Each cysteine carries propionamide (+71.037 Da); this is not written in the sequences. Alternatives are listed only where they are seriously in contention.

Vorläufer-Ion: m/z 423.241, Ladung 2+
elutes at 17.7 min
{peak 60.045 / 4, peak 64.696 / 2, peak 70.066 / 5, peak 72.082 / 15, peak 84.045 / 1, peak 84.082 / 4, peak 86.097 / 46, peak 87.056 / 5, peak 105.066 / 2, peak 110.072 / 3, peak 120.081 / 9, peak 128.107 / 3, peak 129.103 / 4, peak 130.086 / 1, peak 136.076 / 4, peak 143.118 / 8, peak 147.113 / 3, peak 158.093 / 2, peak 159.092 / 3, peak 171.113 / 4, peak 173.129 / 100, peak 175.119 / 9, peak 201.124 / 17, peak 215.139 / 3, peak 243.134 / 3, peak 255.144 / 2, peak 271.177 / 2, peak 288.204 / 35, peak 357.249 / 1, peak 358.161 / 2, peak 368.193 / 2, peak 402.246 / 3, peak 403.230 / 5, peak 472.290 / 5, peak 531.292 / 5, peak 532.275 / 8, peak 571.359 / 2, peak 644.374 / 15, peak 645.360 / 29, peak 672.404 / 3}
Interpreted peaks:
m/z 175.119: y1
m/z 288.204: y2
m/z 403.230: y3
m/z 532.275: y4
m/z 645.360: y5
m/z 201.124: b2
m/z 158.093: y1-NH3
m/z 271.177: y2-NH3
m/z 60.045: a1
m/z 173.129: a2
m/z 215.139: int. IE-CO
m/z 243.134: int. IE
m/z 358.161: int. IED
m/z 84.045: imm. E-H2O
m/z 86.097: imm. L/I
Plausible peptides:
#1 SIIEDLR (0.45)
#2 SLLEDIR (0.45)
Leucine and isoleucine cannot be told apart here.

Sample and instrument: Sample source (organism): Homo sapiens. Experimental condition: material: cerebral thrombus; clinical group: acute ischemic stroke with large vessel occlusion; treatment: mechanical thrombectomy; extract: gel portion 130-40 kDa, in-gel tryptic digest. Cleaved with trypsin. Mass spectrometer Q Exactive, fragmentation HCD.